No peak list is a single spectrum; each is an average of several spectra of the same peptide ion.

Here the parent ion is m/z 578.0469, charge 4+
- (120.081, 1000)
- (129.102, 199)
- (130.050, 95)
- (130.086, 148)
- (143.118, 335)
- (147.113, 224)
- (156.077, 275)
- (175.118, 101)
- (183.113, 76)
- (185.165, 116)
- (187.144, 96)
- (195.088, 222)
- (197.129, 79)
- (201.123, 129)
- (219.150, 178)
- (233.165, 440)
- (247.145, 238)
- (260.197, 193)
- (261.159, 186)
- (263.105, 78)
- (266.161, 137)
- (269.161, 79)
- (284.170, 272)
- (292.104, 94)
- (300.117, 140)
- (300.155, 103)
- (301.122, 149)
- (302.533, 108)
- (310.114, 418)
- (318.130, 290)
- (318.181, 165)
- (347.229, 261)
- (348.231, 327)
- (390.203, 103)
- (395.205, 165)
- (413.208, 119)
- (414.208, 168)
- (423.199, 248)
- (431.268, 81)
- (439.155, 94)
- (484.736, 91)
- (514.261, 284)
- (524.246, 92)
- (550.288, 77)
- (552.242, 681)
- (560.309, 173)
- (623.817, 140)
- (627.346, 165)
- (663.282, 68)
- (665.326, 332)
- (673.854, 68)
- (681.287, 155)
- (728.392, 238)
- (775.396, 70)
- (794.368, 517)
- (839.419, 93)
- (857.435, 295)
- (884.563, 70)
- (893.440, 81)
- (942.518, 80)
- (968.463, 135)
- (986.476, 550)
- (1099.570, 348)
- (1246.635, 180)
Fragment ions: 147.11: y1 +K; 284.17: y2 +H; 413.21: y3 +E; 514.26: y4 +T; 627.35: y5 +L; 728.39: y6 +T; 857.44: y7 +E; 986.48: y8 +E; 1099.57: y9 +L; 550.29: y9^2; 1246.64: y10 +F; 623.82: y10^2; 195.09: b2 +GH; 310.11: b3 +D; 423.20: b4 +I; 552.24: b5 +E; 665.33: b6 +I; 794.37: b7 +E; 893.44: b8 +V; 129.10: y1-H2O; 130.09: y1-NH3; 266.16: y2-H2O; 395.21: y3-H2O; 839.42: y7-H2O; 968.46: y8-H2O; 484.74: y8-H2O^2; 292.10: b3-H2O; 524.25: a5; 219.15: int(VF-CO); 233.17: int(FL-CO); 247.15: int(VF); 261.16: int(FL); 300.16: int(EVA); 318.18: int(AVF); 390.20: int(FLE); 431.27: int(AVFL); 120.08: immonium F
Peptide: GHDIEIEVAVFLEETLTEHK
Posterior probability: 99%
Bonds covered: 17 of 19 | Protein's organism: Escherichia coli | Residues whose order the peaks leave open: G1-H2, A9-V10

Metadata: The origin of the sample is Escherichia coli. MS/MS fragmentation: HCD.